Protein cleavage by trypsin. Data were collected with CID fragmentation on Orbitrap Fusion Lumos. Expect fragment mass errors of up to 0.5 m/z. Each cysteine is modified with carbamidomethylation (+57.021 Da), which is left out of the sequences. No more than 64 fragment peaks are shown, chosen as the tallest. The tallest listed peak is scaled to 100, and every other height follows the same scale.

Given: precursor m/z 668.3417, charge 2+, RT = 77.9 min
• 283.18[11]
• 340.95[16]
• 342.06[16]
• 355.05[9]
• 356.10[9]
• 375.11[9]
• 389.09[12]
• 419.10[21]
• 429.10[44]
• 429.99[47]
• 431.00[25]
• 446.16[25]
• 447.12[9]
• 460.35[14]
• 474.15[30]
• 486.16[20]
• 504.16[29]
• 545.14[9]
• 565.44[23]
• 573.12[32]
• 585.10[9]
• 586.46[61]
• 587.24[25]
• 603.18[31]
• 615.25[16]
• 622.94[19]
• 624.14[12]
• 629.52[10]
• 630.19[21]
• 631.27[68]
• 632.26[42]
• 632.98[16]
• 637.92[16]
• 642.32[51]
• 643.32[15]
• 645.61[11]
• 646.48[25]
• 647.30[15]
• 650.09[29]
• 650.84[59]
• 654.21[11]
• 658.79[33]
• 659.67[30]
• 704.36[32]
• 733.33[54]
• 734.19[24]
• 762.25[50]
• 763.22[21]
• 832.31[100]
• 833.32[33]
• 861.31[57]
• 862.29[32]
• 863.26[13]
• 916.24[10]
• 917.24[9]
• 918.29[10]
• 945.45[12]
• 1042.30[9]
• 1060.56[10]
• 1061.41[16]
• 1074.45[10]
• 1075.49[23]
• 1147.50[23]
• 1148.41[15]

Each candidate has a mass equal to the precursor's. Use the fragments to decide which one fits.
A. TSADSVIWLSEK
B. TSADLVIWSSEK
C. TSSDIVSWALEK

TSSDIVSWALEK, listed as C.

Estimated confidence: 0.99
Assignments: {"y3": 389.09, "y4": 460.35, "b5-H2O": 486.16, "b5": 504.16, "b6": 603.18, "y5": 646.48, "y6": 733.33, "y6 M+1": 734.19, "y7": 832.31, "y7 M+1": 833.32, "y8": 945.45, "y9 or b10": 1060.56, "y10": 1147.50, "y10 M+1": 1148.41}